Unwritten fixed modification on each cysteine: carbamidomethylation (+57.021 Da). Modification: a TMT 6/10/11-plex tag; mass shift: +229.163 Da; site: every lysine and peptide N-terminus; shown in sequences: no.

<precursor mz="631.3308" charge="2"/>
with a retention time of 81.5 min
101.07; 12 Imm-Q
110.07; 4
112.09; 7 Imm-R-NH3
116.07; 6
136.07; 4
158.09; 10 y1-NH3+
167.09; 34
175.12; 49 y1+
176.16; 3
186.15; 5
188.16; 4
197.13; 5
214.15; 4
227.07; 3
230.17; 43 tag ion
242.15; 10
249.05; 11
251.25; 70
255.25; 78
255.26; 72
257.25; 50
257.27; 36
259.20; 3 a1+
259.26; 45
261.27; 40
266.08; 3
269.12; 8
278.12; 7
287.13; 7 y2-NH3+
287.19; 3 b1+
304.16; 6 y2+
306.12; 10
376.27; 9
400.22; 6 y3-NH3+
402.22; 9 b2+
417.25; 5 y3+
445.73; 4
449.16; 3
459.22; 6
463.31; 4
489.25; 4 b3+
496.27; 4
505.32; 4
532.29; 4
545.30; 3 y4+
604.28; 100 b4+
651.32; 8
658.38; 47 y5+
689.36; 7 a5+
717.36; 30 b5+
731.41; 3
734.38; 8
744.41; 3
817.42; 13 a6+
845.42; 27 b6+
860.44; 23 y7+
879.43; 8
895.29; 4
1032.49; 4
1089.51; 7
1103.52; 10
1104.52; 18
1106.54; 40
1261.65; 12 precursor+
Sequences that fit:
1) GDSDLQLER (99%)
Mods: only the fixed ones
Chemical formula: C49[13C]4H89N14[15N]O20
Intensity explained: 39%
Bond coverage: 8 of 8
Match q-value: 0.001
Stretches of unproven order: none

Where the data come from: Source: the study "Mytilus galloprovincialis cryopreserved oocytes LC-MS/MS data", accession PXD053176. Biological source: Mytilus galloprovincialis. Recorded for this sample: material: oocytes; multiplexed conditions: seawater control, DMSO 1.5 M, ethylene glycol 1.5 M, each cryoprotectant with flash freezing or monitored slow freezing; fraction: 1. Proteolysis: trypsin. Spectra were acquired on LTQ Orbitrap Elite.